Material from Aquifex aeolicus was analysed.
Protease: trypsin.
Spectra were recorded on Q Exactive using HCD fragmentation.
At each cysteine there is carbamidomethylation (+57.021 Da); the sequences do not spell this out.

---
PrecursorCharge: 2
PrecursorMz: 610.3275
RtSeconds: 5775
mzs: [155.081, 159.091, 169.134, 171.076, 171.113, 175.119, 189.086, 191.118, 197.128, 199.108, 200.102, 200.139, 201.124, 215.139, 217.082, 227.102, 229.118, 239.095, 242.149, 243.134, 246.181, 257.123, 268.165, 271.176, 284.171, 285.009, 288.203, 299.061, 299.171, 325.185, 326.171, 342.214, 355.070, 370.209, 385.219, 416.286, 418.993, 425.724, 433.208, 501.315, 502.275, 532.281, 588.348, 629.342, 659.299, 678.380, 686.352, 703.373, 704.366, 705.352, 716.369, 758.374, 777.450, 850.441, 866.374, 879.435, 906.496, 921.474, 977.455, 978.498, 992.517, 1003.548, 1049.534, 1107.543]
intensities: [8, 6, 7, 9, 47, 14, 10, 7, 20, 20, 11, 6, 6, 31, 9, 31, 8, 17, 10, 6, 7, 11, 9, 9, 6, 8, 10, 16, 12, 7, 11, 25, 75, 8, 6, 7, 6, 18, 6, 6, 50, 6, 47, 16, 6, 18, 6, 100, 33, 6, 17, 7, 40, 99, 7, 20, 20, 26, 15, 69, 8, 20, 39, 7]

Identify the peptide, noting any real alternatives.
GLAGAFN(+0.98)SNVIR (confident)

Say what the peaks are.
y_1 = 175.119 | y_2 = 288.203 | y_4 = 501.315 | y_5 = 588.348 | y_6 = 703.373 | y_7 = 850.441 | y_7²⁺ = 425.724 | y_8 = 921.474 | y_9 = 978.498 | y_10 = 1049.534 | b_2 = 171.113 | b_3 = 242.149 | b_4 = 299.171 | b_5 = 370.209 | y_2-NH3 = 271.176 | y_6-NH3 = 686.352 | a_5 = 342.214 | int AGA = 200.102

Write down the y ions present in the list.
y1, y2, y4, y5, y6, y7, y8, y9 and y10.

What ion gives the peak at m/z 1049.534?
The peak at m/z 1049.534 is y_10: the last 10 residues (AGAFNSNVIR), charge 1+.

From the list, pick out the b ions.
b2, b3, b4 and b5.